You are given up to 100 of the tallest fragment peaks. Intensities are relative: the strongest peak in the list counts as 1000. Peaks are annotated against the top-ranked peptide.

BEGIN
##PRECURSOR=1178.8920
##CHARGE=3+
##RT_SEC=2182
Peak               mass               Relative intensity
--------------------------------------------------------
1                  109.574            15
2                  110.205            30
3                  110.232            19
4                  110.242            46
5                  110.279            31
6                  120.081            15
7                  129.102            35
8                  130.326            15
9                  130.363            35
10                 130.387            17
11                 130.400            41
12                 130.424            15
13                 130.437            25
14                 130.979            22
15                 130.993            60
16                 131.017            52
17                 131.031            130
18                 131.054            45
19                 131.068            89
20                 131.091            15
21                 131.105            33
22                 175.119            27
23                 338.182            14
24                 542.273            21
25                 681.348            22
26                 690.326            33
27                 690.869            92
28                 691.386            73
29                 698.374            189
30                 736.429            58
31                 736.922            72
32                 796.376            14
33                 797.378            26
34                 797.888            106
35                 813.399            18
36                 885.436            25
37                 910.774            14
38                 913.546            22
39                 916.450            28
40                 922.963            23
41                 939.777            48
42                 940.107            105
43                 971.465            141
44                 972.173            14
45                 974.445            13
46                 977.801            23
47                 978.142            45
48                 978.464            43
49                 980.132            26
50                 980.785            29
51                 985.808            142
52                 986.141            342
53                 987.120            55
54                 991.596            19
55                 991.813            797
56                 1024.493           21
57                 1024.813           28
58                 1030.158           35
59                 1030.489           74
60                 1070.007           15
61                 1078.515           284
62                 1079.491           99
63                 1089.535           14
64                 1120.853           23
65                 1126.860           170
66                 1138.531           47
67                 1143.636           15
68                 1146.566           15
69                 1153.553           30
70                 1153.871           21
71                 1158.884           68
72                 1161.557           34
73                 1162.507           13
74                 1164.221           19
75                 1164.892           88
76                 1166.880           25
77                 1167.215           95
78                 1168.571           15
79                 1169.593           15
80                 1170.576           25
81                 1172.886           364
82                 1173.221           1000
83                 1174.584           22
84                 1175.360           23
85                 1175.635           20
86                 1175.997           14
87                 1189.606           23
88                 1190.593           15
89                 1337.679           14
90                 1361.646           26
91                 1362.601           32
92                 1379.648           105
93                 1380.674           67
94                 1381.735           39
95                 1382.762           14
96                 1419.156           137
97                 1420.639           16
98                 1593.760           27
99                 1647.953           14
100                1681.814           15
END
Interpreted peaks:
ion	m/z
y1 +R	175.119
y2 +Y	338.182
y5 +FGR	698.374
y6 +D	813.399
y9 +YAN	1161.557
y11 +FA	1379.648
y11++	690.326
y13 +VD	1593.760
y13++	797.378
b14++	885.436
b16++ +GD	971.465
b18++ +VD	1078.515
b23++	1361.646
b24++ +D	1419.156
y5-NH3	681.348
y6-NH3	796.376
b18-NH3++	1070.007
p-H2O+++	1172.886
p-NH3+++	1173.221
imm. F	120.081
Top candidate: GFLEDPEWNRLQQRGDVDFAYANDFGRYR (90%)
Mods: none
Elemental formula: C158H224N46O48
Error: +1.1 ppm
Matched intensity: 37%
Bond coverage: 8 of 28
Protein: Twitching motility protein (Amuc_0165, B2ULW5)
Neutral mass: 3533.654 Da
Order taken from the database: G1-R14, G15-D16, V17-D18, F19-A20, Y21-N23, F25-R27

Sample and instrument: Source species: Akkermansia muciniphila ATCC BAA-835. Conditions of this sample: strain: MucT (ATCC BAA-835); material: cells; medium: basal medium; treatment: vehicle control; time: 21 h. Peptides were generated by digestion with trypsin. The spectra come from Orbitrap Exploris 480, and fragmentation was by HCD.